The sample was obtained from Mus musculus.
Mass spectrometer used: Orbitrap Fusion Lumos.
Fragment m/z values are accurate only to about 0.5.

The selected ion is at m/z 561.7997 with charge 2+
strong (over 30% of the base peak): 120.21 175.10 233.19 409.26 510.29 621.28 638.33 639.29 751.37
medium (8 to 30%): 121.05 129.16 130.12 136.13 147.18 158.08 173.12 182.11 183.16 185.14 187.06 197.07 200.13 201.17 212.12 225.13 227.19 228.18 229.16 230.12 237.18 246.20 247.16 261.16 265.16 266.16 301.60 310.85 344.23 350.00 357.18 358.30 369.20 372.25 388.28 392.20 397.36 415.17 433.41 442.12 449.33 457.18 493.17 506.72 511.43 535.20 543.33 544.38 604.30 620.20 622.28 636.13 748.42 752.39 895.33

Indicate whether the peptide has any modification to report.
Yes, ammonia loss on the N-terminus.

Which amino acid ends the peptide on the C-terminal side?
Arginine, written R.

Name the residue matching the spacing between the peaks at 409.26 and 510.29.
The residue matching the gap of 101.03 is threonine (T), residue mass 101.05.

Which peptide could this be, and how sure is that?
(-nh3)-QLFLQTYAR
Probability correct: 99%

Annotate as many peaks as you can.
120.21 -> immonium F, 136.13 -> immonium Y, 158.08 -> y1-17, 175.10 -> y1, 197.07 -> a2, 225.13 -> b2, 228.18 -> y2-18, 229.16 -> y2-17, 246.20 -> y2, 344.23 -> a3, 372.25 -> b3, 392.20 -> y3-17, 409.26 -> y3, 510.29 -> y4, 511.43 -> y4 isotope, 621.28 -> y5-17, 622.28 -> y5-17 isotope, 638.33 -> y5, 639.29 -> y5 isotope, 751.37 -> y6, 752.39 -> y6 isotope